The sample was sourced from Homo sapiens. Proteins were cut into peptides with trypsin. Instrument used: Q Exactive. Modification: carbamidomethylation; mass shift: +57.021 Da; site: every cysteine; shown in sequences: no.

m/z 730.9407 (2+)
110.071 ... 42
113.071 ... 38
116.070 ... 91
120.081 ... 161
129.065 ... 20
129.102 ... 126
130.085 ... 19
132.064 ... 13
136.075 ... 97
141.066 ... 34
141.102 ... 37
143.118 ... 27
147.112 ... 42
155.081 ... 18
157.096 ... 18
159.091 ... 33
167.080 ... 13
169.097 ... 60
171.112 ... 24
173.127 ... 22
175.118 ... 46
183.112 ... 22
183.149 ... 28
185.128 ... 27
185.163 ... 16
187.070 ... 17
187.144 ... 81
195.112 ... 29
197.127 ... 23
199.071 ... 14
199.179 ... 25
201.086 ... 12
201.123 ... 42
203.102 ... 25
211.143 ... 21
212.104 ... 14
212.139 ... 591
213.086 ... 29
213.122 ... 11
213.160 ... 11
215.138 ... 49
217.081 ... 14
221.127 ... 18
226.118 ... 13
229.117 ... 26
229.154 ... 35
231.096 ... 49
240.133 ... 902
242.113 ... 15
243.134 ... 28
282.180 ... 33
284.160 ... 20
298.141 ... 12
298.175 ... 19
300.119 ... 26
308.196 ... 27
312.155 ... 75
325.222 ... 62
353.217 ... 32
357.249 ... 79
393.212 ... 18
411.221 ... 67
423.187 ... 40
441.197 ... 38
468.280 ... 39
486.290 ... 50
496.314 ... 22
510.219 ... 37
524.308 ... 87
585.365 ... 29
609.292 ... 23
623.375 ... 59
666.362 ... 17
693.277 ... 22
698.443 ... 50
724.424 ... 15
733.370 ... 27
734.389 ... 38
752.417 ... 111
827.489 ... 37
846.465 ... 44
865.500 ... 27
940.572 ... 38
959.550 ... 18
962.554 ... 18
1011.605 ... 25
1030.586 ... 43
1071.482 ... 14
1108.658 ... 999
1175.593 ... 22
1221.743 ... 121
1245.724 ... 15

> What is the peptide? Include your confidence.
#1 (+26)-NVIPALELVEPIK [fairly confident]

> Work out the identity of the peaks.
113.071 → a1
129.102 → y1-H2O
130.085 → y1-NH3
141.066 → b1
141.102 → PA-CO internal
147.112 → y1
169.097 → PA internal
183.149 → IP-CO internal
185.128 → AL internal
185.163 → VI-CO internal
201.123 → VE-CO internal
211.143 → IP internal
212.139 → a2
213.160 → VI internal
215.138 → LE-CO internal
229.117 → VE internal
240.133 → b2
243.134 → LE internal
282.180 → IPA internal
325.222 → a3
353.217 → b3
357.249 → y3
411.221 → PALE internal
468.280 → y4-H2O
486.290 → y4
524.308 → PALEL internal
585.365 → y5
623.375 → PALELV internal
698.443 → y6
827.489 → y7
940.572 → y8
1011.605 → y9
1108.658 → y10
1221.743 → y11

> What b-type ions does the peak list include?
b1, b2 and b3.